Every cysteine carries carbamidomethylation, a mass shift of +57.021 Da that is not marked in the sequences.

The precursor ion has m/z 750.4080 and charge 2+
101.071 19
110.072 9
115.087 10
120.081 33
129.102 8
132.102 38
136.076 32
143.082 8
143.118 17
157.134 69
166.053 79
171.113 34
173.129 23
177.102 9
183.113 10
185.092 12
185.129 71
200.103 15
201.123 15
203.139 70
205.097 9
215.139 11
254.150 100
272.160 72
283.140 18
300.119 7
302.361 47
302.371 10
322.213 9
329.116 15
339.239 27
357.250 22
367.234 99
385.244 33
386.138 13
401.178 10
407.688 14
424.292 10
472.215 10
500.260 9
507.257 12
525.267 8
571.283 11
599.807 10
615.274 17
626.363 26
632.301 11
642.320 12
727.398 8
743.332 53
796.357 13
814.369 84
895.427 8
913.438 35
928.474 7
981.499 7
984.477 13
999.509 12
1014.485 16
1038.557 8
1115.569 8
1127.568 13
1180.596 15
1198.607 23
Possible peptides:
1. AISLPSSASGGAQAVAL (prob. 99%)
Mods: none | Formula: C64H110N18O23 | Theoretical neutral mass: 1498.7991 Da | Mass error: +1.5 ppm | Specificity: one end was not made by the enzyme
Matched peaks: 132.102 is y1 | 203.139 is y2 | 1115.569 is y13 | 185.129 is b2 | 272.160 is b3 | 385.244 is b4 | 727.398 is b8 | 928.474 is b11 | 999.509 is b12 | 1127.568 is b13 | 1198.607 is b14 | 254.150 is b3-H2O | 367.234 is b4-H2O | 981.499 is b12-H2O | 1180.596 is b14-H2O | 157.134 is a2 | 357.250 is a4 | 143.118 is int(AV-CO) | 171.113 is int(AV) | 173.129 is int(IS-CO) | 183.113 is int(IS-H2O) | 185.092 is int(PS) | 200.103 is int(AQ) | 201.123 is int(IS) | 101.071 is immonium Q

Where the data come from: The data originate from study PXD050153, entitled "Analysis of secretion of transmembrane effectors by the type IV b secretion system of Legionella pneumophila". Derived from Legionella pneumophila. The study asks how transmembrane-domain effectors of Legionella pneumophila are secreted by the type IVb (Dot/Icm) secretion system. Bacterial crude membranes were separated on a sucrose density gradient into 12 fractions, and fractions were analysed by in-gel digestion and LC-MS/MS to profile effector localisation. Some inner membrane samples were urea-extracted before analysis. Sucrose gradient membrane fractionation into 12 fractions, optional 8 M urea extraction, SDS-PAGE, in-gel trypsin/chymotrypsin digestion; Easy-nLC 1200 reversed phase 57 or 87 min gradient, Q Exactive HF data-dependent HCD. The sample was digested using trypsin. MS2 fragmentation method: HCD.